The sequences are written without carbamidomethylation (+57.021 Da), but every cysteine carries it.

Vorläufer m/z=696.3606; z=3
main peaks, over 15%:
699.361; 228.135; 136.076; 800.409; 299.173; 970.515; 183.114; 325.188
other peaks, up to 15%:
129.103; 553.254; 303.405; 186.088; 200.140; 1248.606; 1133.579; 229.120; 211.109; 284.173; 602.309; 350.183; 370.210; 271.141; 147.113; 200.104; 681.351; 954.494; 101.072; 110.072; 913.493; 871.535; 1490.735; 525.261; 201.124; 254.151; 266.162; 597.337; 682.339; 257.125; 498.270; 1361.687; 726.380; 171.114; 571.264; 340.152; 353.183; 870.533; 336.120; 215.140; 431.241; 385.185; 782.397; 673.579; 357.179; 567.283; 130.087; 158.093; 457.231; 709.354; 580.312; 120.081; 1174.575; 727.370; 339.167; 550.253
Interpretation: LNAAQVELDYGLTPGNFHK
ID confidence: confident, 99%
Modified residues: none; Elemental formula: C94H143N25O29; Calculated monoisotopic mass: 2086.0484 Da; Mass error: +5.6 ppm; Bond coverage: 16 of 18; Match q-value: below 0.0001; Protein: Guanylate kinase (oya, Q9VTB3); Protein positions: 180-198; Taxon: Drosophila melanogaster; Order not fixed by the main ion series: L1-N2, G15-N16
Ion assignments: 101.07: immonium Q | 110.07: immonium H | 120.08: immonium F | 129.10: y_1-H2O | 130.09: y_1-NH3 | 136.08: immonium Y | 147.11: y_1 | 158.09: int NA-CO | 171.11: int GL | 186.09: int NA | 200.10: int AQ | 200.14: a_2 | 201.12: int VE-CO | 211.11: b_2-NH3 | 215.14: int LT | 228.14: b_2 | 229.12: int VE | 257.13: int NAA | 266.16: y_2-H2O | 271.14: int AAQ | 284.17: y_2 | 299.17: b_3 | 336.12: int DYG | 339.17: int QVE-H2O | 350.18: y_6 2+ | 353.18: b_4-NH3 | 357.18: int QVE | 370.21: b_4 | 385.19: int NAAQ | 431.24: y_3 | 457.23: int VELD | 498.27: b_5 | 553.25: int PGNFH | 580.31: b_6-NH3 | 597.34: b_6 | 602.31: y_5 | 681.35: y_12 2+ | 682.34: y_6-NH3 | 699.36: y_6 | 709.35: b_7-NH3 | 726.38: b_7 | 782.40: y_7-H2O | 800.41: y_7 | 913.49: y_8 | 954.49: b_9 | 970.52: y_9 | 1133.58: y_10 | 1174.58: b_11 | 1248.61: y_11 | 1361.69: y_12 | 1490.74: y_13

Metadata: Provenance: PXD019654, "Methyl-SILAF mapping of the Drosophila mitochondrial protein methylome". Sample from Drosophila melanogaster. The sample was digested using trypsin. For these spectra the fragmentation method was HCD.